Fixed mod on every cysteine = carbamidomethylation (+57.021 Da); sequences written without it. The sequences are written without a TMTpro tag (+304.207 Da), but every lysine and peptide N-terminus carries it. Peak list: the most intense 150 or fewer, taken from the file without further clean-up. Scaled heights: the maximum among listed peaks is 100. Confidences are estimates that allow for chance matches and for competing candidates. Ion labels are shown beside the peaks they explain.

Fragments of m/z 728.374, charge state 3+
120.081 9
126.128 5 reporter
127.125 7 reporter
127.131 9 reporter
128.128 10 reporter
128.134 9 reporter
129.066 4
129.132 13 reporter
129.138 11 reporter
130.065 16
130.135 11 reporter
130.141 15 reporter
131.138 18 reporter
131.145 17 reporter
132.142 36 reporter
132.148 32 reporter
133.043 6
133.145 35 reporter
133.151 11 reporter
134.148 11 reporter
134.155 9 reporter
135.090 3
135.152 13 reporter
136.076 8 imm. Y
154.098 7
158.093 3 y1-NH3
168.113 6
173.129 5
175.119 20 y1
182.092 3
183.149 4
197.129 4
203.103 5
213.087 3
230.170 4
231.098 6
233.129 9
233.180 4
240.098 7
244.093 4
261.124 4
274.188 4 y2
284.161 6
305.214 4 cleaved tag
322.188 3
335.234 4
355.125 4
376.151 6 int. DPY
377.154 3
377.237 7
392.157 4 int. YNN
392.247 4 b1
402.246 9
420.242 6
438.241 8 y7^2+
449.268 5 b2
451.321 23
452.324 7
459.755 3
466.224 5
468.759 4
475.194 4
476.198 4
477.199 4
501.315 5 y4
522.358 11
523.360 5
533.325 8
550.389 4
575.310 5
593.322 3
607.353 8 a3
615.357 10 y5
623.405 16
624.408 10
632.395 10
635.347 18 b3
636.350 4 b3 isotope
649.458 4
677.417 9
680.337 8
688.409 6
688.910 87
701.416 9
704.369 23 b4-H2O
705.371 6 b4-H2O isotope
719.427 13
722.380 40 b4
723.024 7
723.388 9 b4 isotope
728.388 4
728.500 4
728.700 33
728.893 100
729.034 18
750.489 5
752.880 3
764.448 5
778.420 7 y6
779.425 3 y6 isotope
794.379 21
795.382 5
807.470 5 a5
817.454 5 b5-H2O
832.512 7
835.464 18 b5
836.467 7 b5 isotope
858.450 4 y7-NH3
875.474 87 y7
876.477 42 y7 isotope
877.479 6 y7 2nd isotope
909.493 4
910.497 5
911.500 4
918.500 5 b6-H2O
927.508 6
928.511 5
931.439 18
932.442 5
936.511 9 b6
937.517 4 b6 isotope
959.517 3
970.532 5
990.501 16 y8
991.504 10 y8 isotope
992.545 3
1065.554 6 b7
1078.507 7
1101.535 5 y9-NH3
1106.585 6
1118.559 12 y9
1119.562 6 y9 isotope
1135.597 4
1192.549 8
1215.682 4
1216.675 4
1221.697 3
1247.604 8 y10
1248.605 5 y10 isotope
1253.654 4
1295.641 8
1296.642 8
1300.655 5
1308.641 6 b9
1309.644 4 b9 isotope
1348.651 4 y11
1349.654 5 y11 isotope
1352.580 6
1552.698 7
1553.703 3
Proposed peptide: SGWSLTEQDPYNNIVR (confidence 99%)
Mods: only the fixed ones
Explained intensity: 50%
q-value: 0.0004
Protein: Methylmalonyl-CoA mutase, mitochondrial (Mmut, P16332)
Protein's organism: Mus musculus

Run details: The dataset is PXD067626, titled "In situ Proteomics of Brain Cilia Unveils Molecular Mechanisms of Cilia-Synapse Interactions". Organism of origin: Mus musculus. Sample conditions: extract: streptavidin-enriched biotinylated proteins; fraction: fraction 6. The protease here was trypsin. Fragmentation was carried out by HCD.